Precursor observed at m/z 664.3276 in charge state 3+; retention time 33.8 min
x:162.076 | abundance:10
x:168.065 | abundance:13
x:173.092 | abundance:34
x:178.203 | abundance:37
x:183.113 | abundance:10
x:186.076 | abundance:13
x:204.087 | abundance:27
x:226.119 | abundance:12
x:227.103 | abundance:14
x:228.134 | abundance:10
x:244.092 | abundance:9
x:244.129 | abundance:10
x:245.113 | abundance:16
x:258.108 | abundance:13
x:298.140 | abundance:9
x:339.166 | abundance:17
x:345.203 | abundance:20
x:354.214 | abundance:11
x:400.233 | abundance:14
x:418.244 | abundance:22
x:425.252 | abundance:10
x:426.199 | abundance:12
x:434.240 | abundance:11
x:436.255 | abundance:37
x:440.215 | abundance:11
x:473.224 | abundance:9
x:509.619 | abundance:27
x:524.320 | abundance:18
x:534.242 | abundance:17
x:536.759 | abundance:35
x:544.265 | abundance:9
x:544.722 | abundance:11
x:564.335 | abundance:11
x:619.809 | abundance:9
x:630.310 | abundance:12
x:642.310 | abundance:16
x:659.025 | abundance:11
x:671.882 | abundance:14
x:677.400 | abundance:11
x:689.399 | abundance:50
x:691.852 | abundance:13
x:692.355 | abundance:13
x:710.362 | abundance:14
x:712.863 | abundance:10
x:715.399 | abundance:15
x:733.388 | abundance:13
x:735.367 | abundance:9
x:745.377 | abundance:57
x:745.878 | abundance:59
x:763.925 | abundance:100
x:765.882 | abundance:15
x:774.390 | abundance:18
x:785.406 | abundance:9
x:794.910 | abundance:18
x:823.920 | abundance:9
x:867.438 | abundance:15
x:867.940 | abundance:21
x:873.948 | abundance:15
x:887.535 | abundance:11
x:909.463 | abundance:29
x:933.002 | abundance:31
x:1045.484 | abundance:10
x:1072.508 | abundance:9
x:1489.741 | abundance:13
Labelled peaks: 258.108: b3+, 345.203: y7++, 426.199: b5-H2O+, 689.399: y7+, 710.362: y14++, 765.882: y15-NH3++, 774.390: y15++, 823.920: y16++, 867.438: y17++, 867.940: y17++ isotope
Proposed peptide: GAESVQDEGSDKVPAGKAVF
Chance of being right: 90%
Modifications: none
Formula: C85H135N23O32
Calculated monoisotopic mass: 1989.9643 Da
Precursor error: -1.7 ppm
Bonds covered: 5 of 19
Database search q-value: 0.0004
Protein match: Uncharacterized protein (LOC112283755, A9TKP2)
Species: Physcomitrium patens
Neutral mass: 1989.961 Da

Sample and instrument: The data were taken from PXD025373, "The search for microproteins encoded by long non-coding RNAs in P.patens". Material from Physcomitrium patens was analysed. Experimental condition: material: gametophore; extract: endogenous peptides. No protease was used to prepare these peptides. Instrument used: Q Exactive HF. Fragmentation used: HCD.